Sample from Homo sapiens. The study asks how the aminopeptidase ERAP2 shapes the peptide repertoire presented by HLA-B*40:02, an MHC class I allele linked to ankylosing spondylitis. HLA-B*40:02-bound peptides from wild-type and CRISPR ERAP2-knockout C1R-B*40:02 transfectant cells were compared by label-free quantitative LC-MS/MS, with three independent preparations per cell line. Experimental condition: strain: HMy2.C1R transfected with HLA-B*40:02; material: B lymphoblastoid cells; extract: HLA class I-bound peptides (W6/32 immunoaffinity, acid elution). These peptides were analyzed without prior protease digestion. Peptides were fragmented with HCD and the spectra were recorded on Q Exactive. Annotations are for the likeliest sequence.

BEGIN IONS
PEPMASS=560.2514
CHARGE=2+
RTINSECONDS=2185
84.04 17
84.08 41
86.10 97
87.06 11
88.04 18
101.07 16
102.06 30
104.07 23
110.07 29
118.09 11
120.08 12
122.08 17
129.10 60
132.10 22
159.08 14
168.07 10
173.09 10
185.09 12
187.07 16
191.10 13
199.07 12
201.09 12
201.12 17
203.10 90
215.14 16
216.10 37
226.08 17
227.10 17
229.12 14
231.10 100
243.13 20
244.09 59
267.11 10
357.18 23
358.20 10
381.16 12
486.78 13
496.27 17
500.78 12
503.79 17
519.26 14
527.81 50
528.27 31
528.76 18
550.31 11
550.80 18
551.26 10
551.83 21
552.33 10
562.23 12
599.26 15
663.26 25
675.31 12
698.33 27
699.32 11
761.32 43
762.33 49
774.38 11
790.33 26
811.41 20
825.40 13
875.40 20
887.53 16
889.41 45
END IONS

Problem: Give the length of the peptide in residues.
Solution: 10 residues long.

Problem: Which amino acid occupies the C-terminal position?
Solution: Threonine, T.

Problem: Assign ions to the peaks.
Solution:
y(2) 191.10
y(5) 562.23
y(6) 675.31
y(7) 790.33
y(8) 889.41
b(2) 231.10
y(1)-H2O 102.06
y(2)-H2O 173.09
a(2) 203.10
immonium E-H2O 84.04
immonium L/I 86.10
immonium D 88.04
immonium H 110.07

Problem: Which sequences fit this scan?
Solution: {"TEVDIM[Oxidation]SHAT": "confident, 99%"}

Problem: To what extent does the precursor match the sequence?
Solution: A theoretical m/z of 560.2530 puts the error at -2.8 ppm.